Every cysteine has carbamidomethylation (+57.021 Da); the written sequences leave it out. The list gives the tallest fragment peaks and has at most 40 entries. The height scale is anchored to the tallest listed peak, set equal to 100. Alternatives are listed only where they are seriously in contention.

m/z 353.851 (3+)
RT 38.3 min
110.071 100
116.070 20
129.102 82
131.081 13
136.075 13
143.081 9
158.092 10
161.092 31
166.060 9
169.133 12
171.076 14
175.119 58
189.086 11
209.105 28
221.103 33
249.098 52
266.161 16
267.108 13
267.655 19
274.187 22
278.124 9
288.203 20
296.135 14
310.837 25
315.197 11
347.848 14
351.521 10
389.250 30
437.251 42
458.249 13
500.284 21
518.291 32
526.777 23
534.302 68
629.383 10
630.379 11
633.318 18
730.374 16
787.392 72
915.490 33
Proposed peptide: EHMKPYVR, 0.99
Bond coverage: 6 of 7
Order not shown by the fragments: M3-K4
Interpreted peaks: {"110.071": "immonium H", "534.302": "y4", "175.119": "y1", "249.098": "b2-H2O", "437.251": "y3", "310.837": "y7+++", "274.187": "y2", "267.655": "y4++", "347.848": "parent-H2O+++", "136.075": "immonium Y", "267.108": "b2", "158.092": "y1-NH3"}
Probable second peptide in the scan: VTSAHKGPDETLR, charge 4, m/z 353.44; its peaks: y2 288.203, y3 389.250, y4 518.291, y5 633.318, y6 730.374, y7 787.392, y8 915.490

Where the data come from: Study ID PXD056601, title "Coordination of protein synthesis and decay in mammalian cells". The sample under study is from Mus musculus. Cleaved with trypsin. Spectra were recorded on Orbitrap Exploris 480 using HCD fragmentation.